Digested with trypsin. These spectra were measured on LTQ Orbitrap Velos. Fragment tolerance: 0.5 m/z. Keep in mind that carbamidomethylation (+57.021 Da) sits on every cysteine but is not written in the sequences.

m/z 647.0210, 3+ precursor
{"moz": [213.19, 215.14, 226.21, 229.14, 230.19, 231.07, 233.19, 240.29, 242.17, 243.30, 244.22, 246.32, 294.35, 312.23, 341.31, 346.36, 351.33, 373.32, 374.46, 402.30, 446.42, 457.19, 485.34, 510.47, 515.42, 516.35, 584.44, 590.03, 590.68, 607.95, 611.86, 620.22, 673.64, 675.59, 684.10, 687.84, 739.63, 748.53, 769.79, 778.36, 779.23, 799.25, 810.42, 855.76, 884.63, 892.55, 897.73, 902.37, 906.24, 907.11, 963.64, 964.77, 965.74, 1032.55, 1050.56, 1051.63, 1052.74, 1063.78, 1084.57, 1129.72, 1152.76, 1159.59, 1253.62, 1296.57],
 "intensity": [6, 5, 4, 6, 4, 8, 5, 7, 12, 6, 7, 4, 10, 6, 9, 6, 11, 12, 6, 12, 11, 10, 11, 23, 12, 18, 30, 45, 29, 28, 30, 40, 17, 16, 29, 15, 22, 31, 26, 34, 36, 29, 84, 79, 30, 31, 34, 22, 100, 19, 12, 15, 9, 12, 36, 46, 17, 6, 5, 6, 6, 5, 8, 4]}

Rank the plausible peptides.
KTLTEITDQEHQIAALK
Est. probability: 0.99

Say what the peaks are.
402.30 y4; 515.42 y5 +I; 1152.76 y10; 1253.62 y11 +T; 684.10 y12 2+ +I; 748.53 y13 2+ +E; 799.25 y14 2+ +T; 855.76 y15 2+ +L; 906.24 y16 2+ +T; 902.37 b8; 1159.59 b10 +QE; 1296.57 b11 +H; 769.79 b13 2+ +QI; 242.17 y2-H2O; 446.42 y8-H2O 2+; 510.47 y9-H2O 2+; 739.63 y13-H2O 2+; 213.19 b2-NH3

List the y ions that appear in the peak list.
y4, y5, y10, y11, y12, y13, y14, y15 and y16.

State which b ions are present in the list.
b8, b10, b11 and b13.

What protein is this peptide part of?
Tektin-4 (Tekt4, Q149S1), residues 324 to 340.